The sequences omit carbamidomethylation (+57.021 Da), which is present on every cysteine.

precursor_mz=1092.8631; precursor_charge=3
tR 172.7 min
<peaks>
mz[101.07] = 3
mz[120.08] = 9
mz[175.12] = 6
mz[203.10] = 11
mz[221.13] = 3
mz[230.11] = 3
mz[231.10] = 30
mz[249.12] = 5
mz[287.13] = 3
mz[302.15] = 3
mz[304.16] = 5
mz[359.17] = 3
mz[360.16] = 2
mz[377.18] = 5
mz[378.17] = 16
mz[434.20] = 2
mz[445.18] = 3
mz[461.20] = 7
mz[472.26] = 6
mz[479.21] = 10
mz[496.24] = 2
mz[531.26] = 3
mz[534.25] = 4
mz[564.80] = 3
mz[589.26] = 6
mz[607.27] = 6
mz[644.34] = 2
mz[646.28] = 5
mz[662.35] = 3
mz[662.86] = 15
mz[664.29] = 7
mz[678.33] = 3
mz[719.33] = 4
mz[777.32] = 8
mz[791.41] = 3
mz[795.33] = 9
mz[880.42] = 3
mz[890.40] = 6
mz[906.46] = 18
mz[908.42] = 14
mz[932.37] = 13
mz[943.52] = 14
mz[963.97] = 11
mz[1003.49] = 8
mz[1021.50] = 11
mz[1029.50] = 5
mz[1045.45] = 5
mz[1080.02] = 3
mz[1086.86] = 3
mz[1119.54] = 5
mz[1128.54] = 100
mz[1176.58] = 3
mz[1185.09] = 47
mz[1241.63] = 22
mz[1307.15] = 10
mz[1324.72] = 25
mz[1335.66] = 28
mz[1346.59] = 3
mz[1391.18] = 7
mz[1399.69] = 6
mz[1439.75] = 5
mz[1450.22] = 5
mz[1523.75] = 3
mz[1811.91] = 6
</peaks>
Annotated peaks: 101.07 is Q immonium, 120.08 is F immonium, 175.12 is y(1), 203.10 is a(2), 221.13 is internal FT-28, 230.11 is internal TQ, 231.10 is b(2), 249.12 is internal FT, 287.13 is y(2)-17, 302.15 is internal GMI, 304.16 is y(2), 359.17 is internal FTQ-18, 360.16 is b(3)-18, 377.18 is internal FTQ, 378.17 is b(3), 434.20 is internal FTQG, 445.18 is internal PTMN(deam), 461.20 is b(4)-18, 472.26 is y(8)(2+), 479.21 is b(4), 534.25 is y(4), 564.80 is y(10)(2+), 589.26 is b(5)-18, 607.27 is b(5), 644.34 is y(5)-18, 646.28 is b(6)-18, 662.35 is y(5), 662.86 is y(12)(2+), 664.29 is b(6), 777.32 is b(7)-18, 795.33 is b(7), 880.42 is a(8), 890.40 is b(8)-18, 906.46 is y(17)(2+), 908.42 is b(8), 943.52 is y(8), 963.97 is y(18)(2+), 1003.49 is b(9)-18, 1021.50 is b(9), 1029.50 is y(19)(2+), 1080.02 is y(20)(2+), 1086.86 is precursor-18(3+), 1119.54 is y(21)-18(2+), 1128.54 is y(21)(2+), 1176.58 is y(22)-17(2+), 1185.09 is y(22)(2+), 1241.63 is y(23)(2+), 1307.15 is y(24)(2+), 1324.72 is y(12), 1335.66 is y(25)(2+), 1391.18 is y(26)-17(2+), 1399.69 is y(26)(2+), 1439.75 is y(13), 1450.22 is y(27)(2+), 1523.75 is y(28)(2+), 1811.91 is y(17)
Match: TEFTQGMILPTMN(deam)GESVDPVGQPALKTEER, confident, 99%
Elemental formula: C140H226N36O50S2 | Theoretical neutral mass: 3275.5690 Da | Error: -0.5 ppm | Matched intensity: 94% | Bond coverage: 20 of 29 | Protein match: Activator of 90 kDa heat shock protein ATPase homolog 1 (AHSA1, O95433) | Protein positions: 157-186

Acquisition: Organism(s): Homo sapiens. Experimental condition: material: cells; strain: 143B.TK- and its rho0 derivative (mixed); method: SILAC labelling, Q Exactive; silac mix: rho0 cells versus parental 143B.TK- cells. The proteins had been digested by trypsin. Fragmentation mode: HCD.